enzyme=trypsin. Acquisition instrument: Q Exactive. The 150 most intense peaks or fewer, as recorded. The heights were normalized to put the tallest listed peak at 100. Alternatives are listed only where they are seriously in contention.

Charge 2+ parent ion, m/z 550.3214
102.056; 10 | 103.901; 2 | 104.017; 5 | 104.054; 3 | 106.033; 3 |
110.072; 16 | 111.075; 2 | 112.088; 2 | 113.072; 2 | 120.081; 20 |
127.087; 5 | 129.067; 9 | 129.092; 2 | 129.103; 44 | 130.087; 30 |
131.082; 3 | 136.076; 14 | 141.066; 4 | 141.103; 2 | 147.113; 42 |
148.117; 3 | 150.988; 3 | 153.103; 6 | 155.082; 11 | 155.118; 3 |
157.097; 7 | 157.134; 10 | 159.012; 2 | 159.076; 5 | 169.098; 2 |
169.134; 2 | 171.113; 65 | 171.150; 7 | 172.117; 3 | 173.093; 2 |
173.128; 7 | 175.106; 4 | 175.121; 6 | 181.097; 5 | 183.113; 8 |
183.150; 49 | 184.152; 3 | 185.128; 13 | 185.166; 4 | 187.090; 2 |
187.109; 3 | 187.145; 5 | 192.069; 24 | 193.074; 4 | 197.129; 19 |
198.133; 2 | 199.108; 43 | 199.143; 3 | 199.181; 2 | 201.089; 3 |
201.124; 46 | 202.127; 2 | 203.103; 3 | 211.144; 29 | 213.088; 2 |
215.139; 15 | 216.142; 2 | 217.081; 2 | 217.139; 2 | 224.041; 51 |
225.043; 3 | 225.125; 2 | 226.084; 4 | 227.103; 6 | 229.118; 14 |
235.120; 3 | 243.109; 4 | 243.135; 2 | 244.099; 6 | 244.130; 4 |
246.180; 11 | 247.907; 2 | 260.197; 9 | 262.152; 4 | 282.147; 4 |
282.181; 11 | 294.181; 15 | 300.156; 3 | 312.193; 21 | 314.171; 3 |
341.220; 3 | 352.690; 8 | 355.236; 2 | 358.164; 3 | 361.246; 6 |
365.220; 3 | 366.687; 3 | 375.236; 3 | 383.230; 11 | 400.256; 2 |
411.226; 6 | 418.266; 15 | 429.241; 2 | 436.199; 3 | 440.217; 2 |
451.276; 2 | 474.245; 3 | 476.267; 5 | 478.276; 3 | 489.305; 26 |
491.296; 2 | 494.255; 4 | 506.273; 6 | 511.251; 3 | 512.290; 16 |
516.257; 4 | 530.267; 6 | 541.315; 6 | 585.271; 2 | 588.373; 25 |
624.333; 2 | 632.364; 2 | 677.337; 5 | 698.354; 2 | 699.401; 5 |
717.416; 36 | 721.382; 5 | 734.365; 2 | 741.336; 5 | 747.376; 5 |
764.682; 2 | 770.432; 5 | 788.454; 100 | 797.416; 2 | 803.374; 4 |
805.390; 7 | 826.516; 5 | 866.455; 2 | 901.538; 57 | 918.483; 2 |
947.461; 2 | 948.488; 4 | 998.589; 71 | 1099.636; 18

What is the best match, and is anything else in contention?
TPLAEVAGTLK (almost certain)

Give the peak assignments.
102.056 is imm. E, 129.067 is AG internal, 129.103 is y1-H2O, 130.087 is y1-NH3, 131.082 is GT-CO internal, 141.066 is GT-H2O internal, 147.113 is y1, 148.117 is y1 isotope, 157.134 is LA-CO internal, 159.076 is GT internal, 171.113 is a2, 172.117 is a2 isotope, 173.093 is AE-CO internal, 181.097 is b2-H2O, 183.150 is PL-CO internal, 184.152 is PL-CO internal isotope, 185.128 is LA internal, 187.145 is TL-CO internal, 197.129 is TL-H2O internal, 198.133 is TL-H2O internal isotope, 199.108 is b2, 201.089 is AE internal, 201.124 is EV-CO internal, 202.127 is EV-CO internal isotope, 211.144 is PL internal, 215.139 is TL internal, 216.142 is TL internal isotope, 229.118 is EV internal, 260.197 is y2, 282.147 is AEV-H2O internal, 282.181 is PLA internal, 294.181 is b3-H2O, 300.156 is AEV internal, 312.193 is b3, 314.171 is LAE internal, 355.236 is a4, 361.246 is y3, 365.220 is b4-H2O, 383.230 is b4, 400.256 is y4-H2O, 411.226 is PLAE internal, 418.266 is y4, 451.276 is y9++, 489.305 is y5, 541.315 is p-H2O++, 588.373 is y6, 699.401 is y7-H2O, 717.416 is y7, 788.454 is y8, 901.538 is y9, 998.589 is y10, 1099.636 is p

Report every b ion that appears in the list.
b2, b3 and b4.

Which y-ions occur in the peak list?
y1, y2, y3, y4, y5, y6, y7, y8, y9 and y10.